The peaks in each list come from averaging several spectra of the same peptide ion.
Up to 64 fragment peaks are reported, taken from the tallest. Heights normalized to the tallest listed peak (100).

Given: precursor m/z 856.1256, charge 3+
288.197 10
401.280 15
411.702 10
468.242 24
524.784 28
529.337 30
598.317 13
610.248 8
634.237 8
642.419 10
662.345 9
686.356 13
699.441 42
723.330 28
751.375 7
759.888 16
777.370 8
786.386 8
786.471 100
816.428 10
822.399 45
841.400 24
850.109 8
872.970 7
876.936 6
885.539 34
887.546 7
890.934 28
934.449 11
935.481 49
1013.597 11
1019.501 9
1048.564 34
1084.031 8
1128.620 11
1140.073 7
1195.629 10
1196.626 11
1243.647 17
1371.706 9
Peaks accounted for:
y2 288.197
y3 401.280
b9++ 411.702
b10++ 468.242
b11++ 524.784
y4 529.337
b12++ 598.317
b7 610.248
y5 642.419
b13++ 662.345
y12++ 686.356
y6 699.441
b8 723.330
y13-NH3++ 751.375
y13++ 759.888
b15++ 777.370
y7 786.471
y14++ 816.428
b9 822.399
b16++ 841.400
p-H2O+++ 850.109
y15++ 872.970
y8 885.539
b17++ 890.934
b18++ 934.449
b10 935.481
y9 1013.597
b20++ 1019.501
b11 1048.564
y10 1128.620
b22++ 1140.073
b12 1195.629
b12 isotope 1196.626
y11 1243.647
y12 1371.706
Suggested sequence: AHTDAGGIVLLFQDDQVSGLQLLR
Certainty: 99%
PTMs: none
Molecular formula: C113H184N32O36
Intensity explained: 95%
Order not shown by the fragments: A1-G7, L23-R24

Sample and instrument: Organism of origin: Zea mays. The data were collected using CID fragmentation.